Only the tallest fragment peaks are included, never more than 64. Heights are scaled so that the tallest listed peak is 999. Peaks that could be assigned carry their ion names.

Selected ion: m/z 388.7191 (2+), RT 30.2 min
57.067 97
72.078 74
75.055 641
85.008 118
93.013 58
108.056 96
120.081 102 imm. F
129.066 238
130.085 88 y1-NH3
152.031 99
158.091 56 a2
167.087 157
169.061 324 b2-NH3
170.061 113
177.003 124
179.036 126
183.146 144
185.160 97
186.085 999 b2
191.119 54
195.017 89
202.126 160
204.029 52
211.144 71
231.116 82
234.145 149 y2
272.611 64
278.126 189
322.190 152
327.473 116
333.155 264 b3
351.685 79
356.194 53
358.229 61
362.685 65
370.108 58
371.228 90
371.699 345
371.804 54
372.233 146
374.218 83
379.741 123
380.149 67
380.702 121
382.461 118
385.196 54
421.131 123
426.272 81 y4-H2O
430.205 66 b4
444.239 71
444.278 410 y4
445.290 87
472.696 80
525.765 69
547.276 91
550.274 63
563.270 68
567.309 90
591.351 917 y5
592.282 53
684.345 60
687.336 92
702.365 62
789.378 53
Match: GQFPLSK
Confidence: very likely, 85%
Mods: none | Formula: C36H57N9O10 | Theoretical neutral mass: 775.4228 Da | Precursor error: +1.0 ppm | Residues the ladder does not order: G1-Q2, S6-K7

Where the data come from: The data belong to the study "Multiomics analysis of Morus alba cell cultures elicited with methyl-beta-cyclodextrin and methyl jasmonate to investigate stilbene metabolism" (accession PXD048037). Material from Morus alba was analysed. Protease used: trypsin. Peptides were fragmented with CID and the spectra were recorded on 6550 iFunnel Q-TOF LC/MS.